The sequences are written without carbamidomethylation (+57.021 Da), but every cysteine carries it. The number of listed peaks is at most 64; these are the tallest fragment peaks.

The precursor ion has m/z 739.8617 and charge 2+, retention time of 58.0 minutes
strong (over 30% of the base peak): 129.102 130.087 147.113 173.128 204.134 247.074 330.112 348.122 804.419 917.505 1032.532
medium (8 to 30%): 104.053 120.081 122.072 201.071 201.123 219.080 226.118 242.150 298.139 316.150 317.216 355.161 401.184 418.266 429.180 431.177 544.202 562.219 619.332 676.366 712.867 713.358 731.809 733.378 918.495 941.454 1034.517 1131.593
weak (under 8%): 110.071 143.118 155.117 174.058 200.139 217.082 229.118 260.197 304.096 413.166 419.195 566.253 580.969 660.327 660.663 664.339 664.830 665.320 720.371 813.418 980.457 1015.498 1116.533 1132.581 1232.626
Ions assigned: 104.053 [M immonium], 129.102 [y1-H2O], 130.087 [y1-NH3], 147.113 [y1], 173.128 [internal TV-CO], 201.123 [internal TV], 204.134 [y2], 217.082 [internal DT], 219.080 [a2], 229.118 [internal DI], 247.074 [b2], 298.139 [internal DTV-H2O], 316.150 [internal DTV], 317.216 [y3], 330.112 [b3-H2O], 348.122 [b3], 418.266 [y4], 429.180 [b4-H2O], 431.177 [internal DTVD], 544.202 [b5-H2O], 562.219 [b5], 619.332 [y6], 733.378 [y7], 804.419 [y8], 917.505 [y9], 1015.498 [y10-NH3], 1032.532 [y10], 1131.593 [y11]
Likeliest peptide: MDTVDIANNSTLGK
Confidence: 99%
Mods: none
Monoisotopic mass: 1477.7083 Da
Matched intensity: 69%
Residues the ladder does not order: M1-D2, N9-S10

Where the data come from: Sample source (organism): Homo sapiens. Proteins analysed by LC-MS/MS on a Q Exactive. Sample details: method: Q Exactive, LC-MS/MS. Tandem mass spectra were obtained by HCD.